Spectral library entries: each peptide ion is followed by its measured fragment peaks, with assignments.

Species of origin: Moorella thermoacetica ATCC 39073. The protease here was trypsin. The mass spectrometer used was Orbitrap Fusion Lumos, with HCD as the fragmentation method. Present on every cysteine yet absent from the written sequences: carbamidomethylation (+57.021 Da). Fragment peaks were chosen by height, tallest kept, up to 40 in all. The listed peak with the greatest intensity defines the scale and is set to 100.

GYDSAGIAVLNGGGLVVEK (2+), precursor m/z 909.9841
- [129.102,19.4] y1-H2O
- [136.076,49.9] imm(Y)
- [143.118,30.7]
- [147.113,22.6] y1
- [175.119,31.7]
- [178.250,60.5]
- [193.097,41.6] a2
- [221.093,24.4] b2
- [242.150,25.3] int. AGI
- [243.135,20.7]
- [256.093,18.4]
- [258.109,18.4]
- [258.145,27.2] y2-H2O
- [276.156,21.9] y2
- [285.157,19.5] int. LNG
- [325.187,22.5]
- [331.126,22.4] int. DSAG
- [336.121,25.2] b3
- [375.226,46.1] y3
- [474.292,41.7] y4
- [481.233,29.1]
- [551.213,18.7] b6
- [594.332,19.1]
- [665.368,17.9]
- [701.419,17.3] y7
- [758.443,52.5] y8
- [832.432,49.5]
- [872.487,55.1] y9
- [896.434,28.3]
- [985.572,82.4] y10
- [995.499,62.8]
- [1059.491,33.7]
- [1084.638,43.9] y11
- [1142.565,51.9]
- [1152.615,63.9]
- [1155.675,100.0] y12
- [1157.617,20.0]
- [1270.634,19.3]
- [1325.783,38.8] y14
- [1384.664,28.3]
How sure: 0.99